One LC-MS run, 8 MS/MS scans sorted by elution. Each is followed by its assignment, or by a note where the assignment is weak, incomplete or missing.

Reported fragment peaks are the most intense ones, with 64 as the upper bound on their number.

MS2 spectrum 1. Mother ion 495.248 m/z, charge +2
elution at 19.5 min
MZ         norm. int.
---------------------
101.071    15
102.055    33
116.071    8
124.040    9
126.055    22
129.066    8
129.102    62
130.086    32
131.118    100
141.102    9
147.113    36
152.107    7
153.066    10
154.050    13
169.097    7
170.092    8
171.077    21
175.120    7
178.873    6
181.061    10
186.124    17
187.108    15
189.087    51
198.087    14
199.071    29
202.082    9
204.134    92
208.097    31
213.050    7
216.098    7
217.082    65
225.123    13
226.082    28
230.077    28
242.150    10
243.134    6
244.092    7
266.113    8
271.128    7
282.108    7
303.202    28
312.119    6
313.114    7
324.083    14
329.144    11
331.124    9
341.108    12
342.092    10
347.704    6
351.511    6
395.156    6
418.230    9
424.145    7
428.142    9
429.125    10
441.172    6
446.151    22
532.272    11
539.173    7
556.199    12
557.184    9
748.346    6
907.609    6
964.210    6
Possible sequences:
#1 LQSENDVGK (prob. 95%)
Protein's organism: Brugia malayi
Fragment annotation: Q immonium (101.071), E immonium (102.055), y1-H2O (129.102), y1-NH3 (130.086), y1 (147.113), y2-H2O (186.124), y2-NH3 (187.108), y2 (204.134), b2-NH3 (225.123), b2 (242.150), y3 (303.202), internal SEN-H2O (313.114), internal NDV (329.144), internal SEN (331.124), y4 (418.230), internal SEND (446.151), y5 (532.272), y7 (748.346)

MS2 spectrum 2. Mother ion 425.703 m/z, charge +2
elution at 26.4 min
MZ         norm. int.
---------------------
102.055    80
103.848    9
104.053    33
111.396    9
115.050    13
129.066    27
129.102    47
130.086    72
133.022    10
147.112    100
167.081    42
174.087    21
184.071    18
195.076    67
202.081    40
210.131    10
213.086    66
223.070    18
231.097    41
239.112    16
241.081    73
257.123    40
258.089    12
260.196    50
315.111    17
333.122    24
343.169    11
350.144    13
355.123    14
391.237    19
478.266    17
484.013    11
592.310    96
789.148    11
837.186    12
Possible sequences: unknown

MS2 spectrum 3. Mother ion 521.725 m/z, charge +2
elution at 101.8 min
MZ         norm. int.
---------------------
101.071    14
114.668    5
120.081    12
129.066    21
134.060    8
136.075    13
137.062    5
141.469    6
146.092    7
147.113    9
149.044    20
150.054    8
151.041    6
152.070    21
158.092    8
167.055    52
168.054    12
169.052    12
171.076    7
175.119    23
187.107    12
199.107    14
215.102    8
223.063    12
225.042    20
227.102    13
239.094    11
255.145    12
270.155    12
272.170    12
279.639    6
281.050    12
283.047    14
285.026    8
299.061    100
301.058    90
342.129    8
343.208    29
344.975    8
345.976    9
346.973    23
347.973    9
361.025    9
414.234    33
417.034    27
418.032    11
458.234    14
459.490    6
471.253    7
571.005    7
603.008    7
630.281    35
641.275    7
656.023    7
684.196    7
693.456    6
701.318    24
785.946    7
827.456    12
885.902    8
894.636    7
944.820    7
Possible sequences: unknown

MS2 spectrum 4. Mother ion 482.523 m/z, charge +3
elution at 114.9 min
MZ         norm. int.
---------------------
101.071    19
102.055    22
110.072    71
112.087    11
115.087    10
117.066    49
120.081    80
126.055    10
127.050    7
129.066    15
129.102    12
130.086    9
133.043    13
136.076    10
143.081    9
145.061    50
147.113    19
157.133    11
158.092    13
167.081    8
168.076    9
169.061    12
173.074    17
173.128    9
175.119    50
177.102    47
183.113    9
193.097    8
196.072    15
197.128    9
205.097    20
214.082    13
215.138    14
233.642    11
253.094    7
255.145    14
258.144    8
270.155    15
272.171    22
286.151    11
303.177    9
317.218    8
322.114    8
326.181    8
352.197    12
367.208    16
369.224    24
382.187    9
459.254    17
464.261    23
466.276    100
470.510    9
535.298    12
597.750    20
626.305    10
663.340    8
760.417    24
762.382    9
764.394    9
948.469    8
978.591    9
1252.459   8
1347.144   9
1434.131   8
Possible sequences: unknown

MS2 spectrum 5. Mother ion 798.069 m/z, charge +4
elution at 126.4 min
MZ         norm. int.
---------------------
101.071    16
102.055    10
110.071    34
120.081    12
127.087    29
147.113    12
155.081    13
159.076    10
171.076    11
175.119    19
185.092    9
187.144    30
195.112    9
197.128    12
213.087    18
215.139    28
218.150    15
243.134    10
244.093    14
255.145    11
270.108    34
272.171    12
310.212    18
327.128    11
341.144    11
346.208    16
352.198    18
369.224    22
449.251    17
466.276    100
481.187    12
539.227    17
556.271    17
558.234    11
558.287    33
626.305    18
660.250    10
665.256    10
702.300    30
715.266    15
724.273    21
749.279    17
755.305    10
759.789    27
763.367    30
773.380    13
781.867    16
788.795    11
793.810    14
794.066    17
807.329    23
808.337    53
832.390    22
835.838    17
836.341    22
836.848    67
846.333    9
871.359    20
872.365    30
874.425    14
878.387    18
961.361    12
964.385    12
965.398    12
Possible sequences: unassigned

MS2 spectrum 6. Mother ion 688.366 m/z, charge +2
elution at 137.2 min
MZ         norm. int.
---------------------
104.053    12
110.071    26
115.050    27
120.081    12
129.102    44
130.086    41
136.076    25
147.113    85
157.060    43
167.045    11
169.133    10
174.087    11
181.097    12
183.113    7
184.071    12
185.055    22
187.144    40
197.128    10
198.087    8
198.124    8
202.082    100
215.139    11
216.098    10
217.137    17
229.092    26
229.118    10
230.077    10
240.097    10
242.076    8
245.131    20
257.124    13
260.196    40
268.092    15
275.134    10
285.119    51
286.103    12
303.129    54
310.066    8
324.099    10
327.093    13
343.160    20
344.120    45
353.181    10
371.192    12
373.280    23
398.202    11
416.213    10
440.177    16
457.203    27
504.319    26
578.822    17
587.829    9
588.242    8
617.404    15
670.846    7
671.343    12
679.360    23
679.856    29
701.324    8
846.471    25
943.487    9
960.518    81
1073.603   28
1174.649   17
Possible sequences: unidentified

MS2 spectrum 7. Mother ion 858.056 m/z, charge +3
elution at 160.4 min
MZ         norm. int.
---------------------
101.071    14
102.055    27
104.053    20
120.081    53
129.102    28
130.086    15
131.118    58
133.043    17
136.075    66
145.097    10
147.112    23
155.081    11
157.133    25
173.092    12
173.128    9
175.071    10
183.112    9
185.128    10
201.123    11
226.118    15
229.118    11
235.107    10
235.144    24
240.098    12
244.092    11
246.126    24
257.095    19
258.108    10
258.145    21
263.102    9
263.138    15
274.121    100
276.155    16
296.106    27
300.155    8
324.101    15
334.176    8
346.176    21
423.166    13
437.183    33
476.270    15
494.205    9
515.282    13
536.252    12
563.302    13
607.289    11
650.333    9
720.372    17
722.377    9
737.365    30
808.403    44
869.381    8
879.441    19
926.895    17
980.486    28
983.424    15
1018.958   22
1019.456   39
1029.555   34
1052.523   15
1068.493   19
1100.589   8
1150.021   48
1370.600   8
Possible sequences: unidentified

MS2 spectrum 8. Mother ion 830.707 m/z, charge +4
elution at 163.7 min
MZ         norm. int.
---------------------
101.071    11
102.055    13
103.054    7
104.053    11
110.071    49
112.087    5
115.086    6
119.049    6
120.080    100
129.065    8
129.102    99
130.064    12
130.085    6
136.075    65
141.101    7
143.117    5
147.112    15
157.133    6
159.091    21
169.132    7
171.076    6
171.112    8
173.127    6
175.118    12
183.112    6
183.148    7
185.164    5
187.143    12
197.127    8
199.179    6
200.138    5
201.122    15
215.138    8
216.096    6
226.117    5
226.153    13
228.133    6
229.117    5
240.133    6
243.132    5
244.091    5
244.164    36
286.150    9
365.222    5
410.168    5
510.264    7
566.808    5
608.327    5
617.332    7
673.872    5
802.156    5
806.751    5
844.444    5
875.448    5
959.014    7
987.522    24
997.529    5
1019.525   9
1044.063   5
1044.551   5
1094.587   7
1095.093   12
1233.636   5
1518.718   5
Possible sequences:
#1 [Acetyl]-SRPKVFFDITIGGSNAGRIVMELFADIVPK (prob. 90%)
Protein's organism: Brugia malayi
Fragment annotation: a1 (102.055), M immonium (104.053), R-NH3 immonium (112.087), F immonium (120.080), y1-H2O (129.102), y1-NH3 (130.085), y1 (147.112), y2-H2O (226.153), internal IGG (228.133), y2 (244.164), b2 (286.150), internal FFD (410.168), b8++ (510.264), b9++ (566.808), b10-H2O++ (608.327), b10++ (617.332), b11++ (673.872), b22+++ (806.751), b23+++ (844.444), y18++ (959.014), y19++ (987.522), b8 (1019.525), y20++ (1044.063), y21++ (1094.587), y21++ isotope (1095.093)

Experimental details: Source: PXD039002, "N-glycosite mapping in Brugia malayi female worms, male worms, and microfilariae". organism=Brugia malayi. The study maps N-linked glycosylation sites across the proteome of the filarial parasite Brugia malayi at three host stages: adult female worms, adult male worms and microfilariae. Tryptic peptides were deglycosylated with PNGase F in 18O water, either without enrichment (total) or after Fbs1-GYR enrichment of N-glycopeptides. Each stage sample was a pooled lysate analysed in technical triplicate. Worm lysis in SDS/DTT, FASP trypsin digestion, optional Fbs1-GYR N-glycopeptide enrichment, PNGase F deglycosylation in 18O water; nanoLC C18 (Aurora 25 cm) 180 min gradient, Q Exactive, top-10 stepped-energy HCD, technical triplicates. Experimental condition: material: whole worms; time: adult male; treatment: PNGase F deglycosylation in 18O water; extract: total tryptic peptides (no enrichment). Proteolytic enzyme: trypsin. These spectra were measured on Q Exactive.